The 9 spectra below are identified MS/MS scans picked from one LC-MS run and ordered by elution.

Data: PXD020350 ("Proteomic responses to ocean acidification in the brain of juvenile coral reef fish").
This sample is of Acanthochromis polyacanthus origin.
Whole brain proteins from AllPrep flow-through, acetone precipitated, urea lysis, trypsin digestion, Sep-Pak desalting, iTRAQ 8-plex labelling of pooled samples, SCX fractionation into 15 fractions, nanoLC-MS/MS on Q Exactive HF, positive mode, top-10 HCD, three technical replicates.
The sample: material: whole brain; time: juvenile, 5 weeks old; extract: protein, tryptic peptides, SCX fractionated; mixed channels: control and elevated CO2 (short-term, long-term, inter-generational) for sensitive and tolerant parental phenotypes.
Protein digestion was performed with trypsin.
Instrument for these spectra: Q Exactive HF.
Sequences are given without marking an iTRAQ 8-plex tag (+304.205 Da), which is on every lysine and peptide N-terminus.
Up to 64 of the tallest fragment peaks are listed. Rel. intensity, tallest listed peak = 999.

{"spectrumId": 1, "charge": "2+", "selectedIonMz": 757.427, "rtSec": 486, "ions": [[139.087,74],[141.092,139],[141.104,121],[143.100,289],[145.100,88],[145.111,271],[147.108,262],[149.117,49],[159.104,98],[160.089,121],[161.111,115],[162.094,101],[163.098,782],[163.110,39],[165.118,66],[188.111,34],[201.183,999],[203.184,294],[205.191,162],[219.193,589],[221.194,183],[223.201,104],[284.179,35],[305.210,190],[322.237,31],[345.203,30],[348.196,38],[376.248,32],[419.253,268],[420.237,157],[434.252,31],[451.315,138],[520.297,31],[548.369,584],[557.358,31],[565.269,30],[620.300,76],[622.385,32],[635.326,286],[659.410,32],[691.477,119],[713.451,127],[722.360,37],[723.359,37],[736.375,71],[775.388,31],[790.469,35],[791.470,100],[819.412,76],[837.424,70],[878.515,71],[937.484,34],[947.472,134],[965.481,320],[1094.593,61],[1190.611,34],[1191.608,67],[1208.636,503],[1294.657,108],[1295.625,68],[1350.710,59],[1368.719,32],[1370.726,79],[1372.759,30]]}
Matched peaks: 305.210 (cleaved tag) | 419.253 (b1) | 451.315 (y1) | 520.297 (b2) | 548.369 (y2) | 635.326 (b3) | 736.375 (b4) | 819.412 (b5-H2O) | 837.424 (b5) | 878.515 (y5) | 937.484 (a6) | 947.472 (b6-H2O) | 965.481 (b6) | 1094.593 (y7)
Assignment: NTDTTQPK picked at isotope +1 (confidence 0.99)

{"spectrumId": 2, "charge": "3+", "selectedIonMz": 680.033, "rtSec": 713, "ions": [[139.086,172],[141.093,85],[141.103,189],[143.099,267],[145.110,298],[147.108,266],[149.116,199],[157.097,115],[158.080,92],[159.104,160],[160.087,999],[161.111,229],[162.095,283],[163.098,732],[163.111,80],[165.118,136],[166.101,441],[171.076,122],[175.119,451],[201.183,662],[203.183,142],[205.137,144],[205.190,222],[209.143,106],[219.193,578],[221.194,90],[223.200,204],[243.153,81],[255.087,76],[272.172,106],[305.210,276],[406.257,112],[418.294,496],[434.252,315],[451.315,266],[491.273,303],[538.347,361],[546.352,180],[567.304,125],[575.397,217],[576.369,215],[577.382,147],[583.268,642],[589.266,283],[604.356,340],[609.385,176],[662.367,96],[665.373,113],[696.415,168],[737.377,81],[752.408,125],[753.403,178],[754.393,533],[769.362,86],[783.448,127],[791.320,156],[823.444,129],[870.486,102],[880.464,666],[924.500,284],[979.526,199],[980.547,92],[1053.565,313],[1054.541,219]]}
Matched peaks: 305.210 (cleaved tag) | 406.257 (b1) | 451.315 (y1) | 538.347 (y2) | 609.385 (y3) | 665.373 (b4) | 696.415 (y4) | 752.408 (b5) | 783.448 (y5) | 823.444 (b6) | 870.486 (y6) | 880.464 (b7) | 979.526 (b8)
Assignment: TSTASAGVSTSSSASK picked at isotope +1 (confidence 0.99)

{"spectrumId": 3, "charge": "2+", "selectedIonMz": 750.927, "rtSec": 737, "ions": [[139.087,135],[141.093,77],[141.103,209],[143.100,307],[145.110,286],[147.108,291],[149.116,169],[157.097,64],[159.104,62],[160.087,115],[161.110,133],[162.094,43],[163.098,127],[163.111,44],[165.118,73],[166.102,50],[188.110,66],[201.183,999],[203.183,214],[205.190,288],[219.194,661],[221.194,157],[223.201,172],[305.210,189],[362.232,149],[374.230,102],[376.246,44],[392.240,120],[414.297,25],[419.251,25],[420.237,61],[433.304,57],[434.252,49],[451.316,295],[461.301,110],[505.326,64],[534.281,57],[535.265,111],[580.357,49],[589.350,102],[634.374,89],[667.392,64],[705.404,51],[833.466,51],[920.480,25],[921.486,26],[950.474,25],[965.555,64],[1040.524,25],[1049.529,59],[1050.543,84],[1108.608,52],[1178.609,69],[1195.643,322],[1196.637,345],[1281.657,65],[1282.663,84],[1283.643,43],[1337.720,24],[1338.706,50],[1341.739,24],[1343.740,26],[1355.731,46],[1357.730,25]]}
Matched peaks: 305.210 (cleaved tag) | 392.240 (b1) | 433.304 (y1-H2O) | 451.316 (y1) | 505.326 (b2) | 580.357 (y2) | 634.374 (b3) | 667.392 (y3) | 705.404 (b4) | 833.466 (b5) | 920.480 (b6) | 921.486 (b6 iso1) | 1049.529 (b7) | 1108.608 (y7)
Assignment: SLEAQSEK picked at isotope +1 (confidence 0.90)

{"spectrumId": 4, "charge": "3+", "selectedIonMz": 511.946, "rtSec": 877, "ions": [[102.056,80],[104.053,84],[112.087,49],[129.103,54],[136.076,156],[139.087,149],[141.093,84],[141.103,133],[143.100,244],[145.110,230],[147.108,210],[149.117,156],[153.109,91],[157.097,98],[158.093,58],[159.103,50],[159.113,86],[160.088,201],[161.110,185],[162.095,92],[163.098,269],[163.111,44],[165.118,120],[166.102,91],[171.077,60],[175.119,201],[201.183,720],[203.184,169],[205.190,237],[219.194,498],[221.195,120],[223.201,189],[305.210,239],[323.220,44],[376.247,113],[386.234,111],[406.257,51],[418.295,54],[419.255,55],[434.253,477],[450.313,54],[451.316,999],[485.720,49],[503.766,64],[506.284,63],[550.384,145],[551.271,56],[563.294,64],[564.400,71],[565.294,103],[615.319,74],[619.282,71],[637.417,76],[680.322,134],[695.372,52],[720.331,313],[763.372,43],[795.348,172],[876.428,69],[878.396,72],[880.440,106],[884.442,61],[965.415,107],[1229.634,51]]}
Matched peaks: 102.056 (immonium E) | 104.053 (immonium M) | 305.210 (cleaved tag) | 406.257 (a1) | 434.253 (b1) | 451.316 (y1) | 550.384 (y2) | 565.294 (b2) | 637.417 (y3) | 680.322 (b3) | 795.348 (b4) | 965.415 (b6-H2O)
Assignment: EMDDTSVK picked at isotope +1 (confidence 0.90)

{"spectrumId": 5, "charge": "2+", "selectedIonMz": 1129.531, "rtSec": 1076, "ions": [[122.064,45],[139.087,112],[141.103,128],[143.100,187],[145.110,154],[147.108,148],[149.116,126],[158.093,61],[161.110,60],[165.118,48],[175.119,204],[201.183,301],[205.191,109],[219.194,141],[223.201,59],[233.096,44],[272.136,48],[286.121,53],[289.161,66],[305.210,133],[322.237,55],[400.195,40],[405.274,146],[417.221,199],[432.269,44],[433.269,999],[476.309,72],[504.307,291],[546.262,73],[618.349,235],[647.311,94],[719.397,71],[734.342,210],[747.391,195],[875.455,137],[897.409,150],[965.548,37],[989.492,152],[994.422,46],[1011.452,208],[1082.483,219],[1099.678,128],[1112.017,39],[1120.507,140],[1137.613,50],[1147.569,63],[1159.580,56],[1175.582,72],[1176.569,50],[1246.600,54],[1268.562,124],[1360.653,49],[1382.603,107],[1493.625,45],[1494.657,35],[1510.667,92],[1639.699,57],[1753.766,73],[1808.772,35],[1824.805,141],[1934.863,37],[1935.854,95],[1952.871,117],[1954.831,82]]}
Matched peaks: 158.093 (y1-NH3) | 175.119 (y1) | 272.136 (y2-NH3) | 289.161 (y2) | 305.210 (cleaved tag) | 400.195 (y3-NH3) | 405.274 (a1) | 417.221 (y3) | 433.269 (b1) | 476.309 (a2) | 504.307 (b2) | 546.262 (y4) | 618.349 (b3) | 647.311 (y5) | 719.397 (a4) | 734.342 (y6) | 747.391 (b4) | 875.455 (b5) | 897.409 (y7) | 989.492 (b6) | 994.422 (y8-NH3) | 1011.452 (y8) | 1082.483 (y9) | 1120.507 (parent-NH3++) | 1175.582 (b7) | 1246.600 (b8) | 1268.562 (y10) | 1360.653 (b9) | 1382.603 (y11) | 1493.625 (y12-NH3) | 1510.667 (y12) | 1639.699 (y13) | 1753.766 (y14) | 1824.805 (y15)
Assignment: QANEQNWANYSTEQNR picked at isotope +1 (confidence 0.99)

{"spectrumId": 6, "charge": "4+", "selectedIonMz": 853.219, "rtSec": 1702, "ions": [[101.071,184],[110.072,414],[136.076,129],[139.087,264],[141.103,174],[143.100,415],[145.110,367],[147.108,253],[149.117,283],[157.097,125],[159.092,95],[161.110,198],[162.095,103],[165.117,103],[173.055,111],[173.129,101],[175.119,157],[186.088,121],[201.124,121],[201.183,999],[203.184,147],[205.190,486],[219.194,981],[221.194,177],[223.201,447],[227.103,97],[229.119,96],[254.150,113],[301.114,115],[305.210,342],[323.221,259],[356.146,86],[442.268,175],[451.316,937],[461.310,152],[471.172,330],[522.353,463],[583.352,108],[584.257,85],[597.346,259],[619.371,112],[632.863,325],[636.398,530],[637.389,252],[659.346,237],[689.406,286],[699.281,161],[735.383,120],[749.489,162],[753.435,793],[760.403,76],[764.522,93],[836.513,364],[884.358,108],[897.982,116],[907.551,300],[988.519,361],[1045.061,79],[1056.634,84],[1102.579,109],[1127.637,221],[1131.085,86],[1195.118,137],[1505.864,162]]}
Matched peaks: 101.071 (immonium Q) | 110.072 (immonium H) | 159.092 (immonium W) | 173.055 (int. DG) | 173.129 (int. SL-CO) | 186.088 (int. GQ) | 201.124 (int. SL) | 227.103 (int. PE) | 229.119 (int. DI) | 301.114 (int. DGQ) | 305.210 (cleaved tag) | 356.146 (int. PEE) | 451.316 (y1) | 461.310 (b1) | 471.172 (int. PEED) | 522.353 (y2) | 584.257 (int. PEEDI) | 597.346 (b7++) | 619.371 (y3-NH3) | 632.863 (b8++) | 636.398 (y3) | 659.346 (b14+++) | 689.406 (b9++) | 699.281 (int. PEEDID) | 735.383 (b16+++) | 749.489 (y4) | 753.435 (b10++) | 836.513 (y5) | 907.551 (y6) | 988.519 (b14++) | 1045.061 (b15++) | 1056.634 (b6) | 1102.579 (b16++) | 1131.085 (b17++) | 1195.118 (b18++) | 1505.864 (b10)
Assignment: RPIAQWHALQPEEDIDGQLASLNAK picked at isotope +1 (confidence 0.99)

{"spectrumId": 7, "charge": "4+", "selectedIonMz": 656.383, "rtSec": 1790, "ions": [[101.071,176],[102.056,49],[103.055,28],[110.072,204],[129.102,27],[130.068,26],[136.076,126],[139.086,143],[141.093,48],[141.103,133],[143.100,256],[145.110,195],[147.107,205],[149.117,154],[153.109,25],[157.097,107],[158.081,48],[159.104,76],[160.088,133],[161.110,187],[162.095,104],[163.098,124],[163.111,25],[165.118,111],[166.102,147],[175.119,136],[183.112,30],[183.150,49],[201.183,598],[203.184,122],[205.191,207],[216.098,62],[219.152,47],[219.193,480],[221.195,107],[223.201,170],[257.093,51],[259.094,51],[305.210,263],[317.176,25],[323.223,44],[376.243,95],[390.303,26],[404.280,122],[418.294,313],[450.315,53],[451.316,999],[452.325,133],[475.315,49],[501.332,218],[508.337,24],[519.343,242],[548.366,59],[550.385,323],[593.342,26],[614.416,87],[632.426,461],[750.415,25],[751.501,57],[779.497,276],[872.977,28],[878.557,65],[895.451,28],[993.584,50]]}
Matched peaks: 101.071 (immonium Q) | 102.056 (immonium E) | 305.210 (cleaved tag) | 390.303 (a1) | 418.294 (b1) | 451.316 (y1) | 501.332 (b2-H2O) | 519.343 (b2) | 550.385 (y2) | 593.342 (int. PRPLE) | 614.416 (b3-H2O) | 632.426 (b3) | 751.501 (a4) | 779.497 (b4) | 872.977 (y13++) | 878.557 (b5) | 993.584 (b6)
Assignment: LTLFVN(+0.98)GQPRPLESSQVK (confidence 0.85)

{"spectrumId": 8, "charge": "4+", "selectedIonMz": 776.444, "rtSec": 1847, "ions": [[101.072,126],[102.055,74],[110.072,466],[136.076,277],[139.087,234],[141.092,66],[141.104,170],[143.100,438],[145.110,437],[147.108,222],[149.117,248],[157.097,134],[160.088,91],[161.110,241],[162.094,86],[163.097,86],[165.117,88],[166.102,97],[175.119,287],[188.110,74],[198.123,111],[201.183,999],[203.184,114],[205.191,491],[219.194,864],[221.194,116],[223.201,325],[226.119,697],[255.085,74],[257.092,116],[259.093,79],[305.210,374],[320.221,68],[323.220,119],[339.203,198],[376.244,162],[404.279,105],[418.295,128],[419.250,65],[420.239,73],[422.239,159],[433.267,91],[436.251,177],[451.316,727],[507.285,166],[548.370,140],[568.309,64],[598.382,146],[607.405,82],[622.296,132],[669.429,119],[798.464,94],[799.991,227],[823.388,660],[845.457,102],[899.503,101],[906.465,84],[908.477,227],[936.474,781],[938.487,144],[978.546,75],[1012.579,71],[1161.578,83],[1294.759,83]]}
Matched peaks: 101.072 (immonium Q) | 102.055 (immonium E) | 305.210 (cleaved tag) | 339.203 (int. LPQ) | 436.251 (b1) | 451.316 (y1) | 507.285 (b2) | 568.309 (int. PQLTQ) | 598.382 (y2) | 669.429 (y3) | 798.464 (y4) | 799.991 (y9++) | 823.388 (b6) | 899.503 (y5) | 908.477 (a7) | 936.474 (b7) | 1012.579 (y6) | 1161.578 (b9)
Assignment: MADSGGLPQLTQPGKLTEAFK picked at isotope +1 (confidence 0.98)

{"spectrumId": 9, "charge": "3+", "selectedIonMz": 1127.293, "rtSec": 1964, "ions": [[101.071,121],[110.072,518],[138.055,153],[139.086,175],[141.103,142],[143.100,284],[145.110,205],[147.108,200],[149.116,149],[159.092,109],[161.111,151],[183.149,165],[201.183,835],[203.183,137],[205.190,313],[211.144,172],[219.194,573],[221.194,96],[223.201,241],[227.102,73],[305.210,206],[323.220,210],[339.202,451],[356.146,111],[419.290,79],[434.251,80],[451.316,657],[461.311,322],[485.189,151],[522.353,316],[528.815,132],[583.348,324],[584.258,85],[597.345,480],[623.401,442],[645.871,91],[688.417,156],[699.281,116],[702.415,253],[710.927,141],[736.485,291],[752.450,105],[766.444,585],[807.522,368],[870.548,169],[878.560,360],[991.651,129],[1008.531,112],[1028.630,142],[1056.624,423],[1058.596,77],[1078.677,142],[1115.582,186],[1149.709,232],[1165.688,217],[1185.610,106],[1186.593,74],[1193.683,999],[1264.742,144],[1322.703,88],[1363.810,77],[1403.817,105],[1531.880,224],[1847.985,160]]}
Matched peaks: 101.071 (immonium Q) | 110.072 (immonium H) | 159.092 (immonium W) | 183.149 (int. PI-CO) | 211.144 (int. PI) | 227.102 (int. PE) | 305.210 (cleaved tag) | 339.202 (int. PLQ) | 356.146 (int. PEE) | 451.316 (y1) | 461.311 (b1) | 485.189 (int. PEEE) | 522.353 (y2) | 528.815 (b6++) | 584.258 (int. PEEEV) | 597.345 (b7++) | 623.401 (y3) | 645.871 (b8++) | 699.281 (int. PEEEVD) | 702.415 (b9++) | 736.485 (y4) | 766.444 (b10++) | 807.522 (y5) | 870.548 (b5) | 878.560 (y6) | 991.651 (y7) | 1008.531 (b14++) | 1028.630 (a6) | 1056.624 (b6) | 1078.677 (y8) | 1115.582 (b16++) | 1149.709 (y9) | 1165.688 (a7) | 1185.610 (b18-H2O++) | 1193.683 (b7) | 1264.742 (y10) | 1363.810 (y11) | 1403.817 (b9) | 1531.880 (b10) | 1847.985 (y15)
Assignment: RPIAQWHPLQPEEEVDASLAALTAK picked at isotope +1 (confidence 0.99)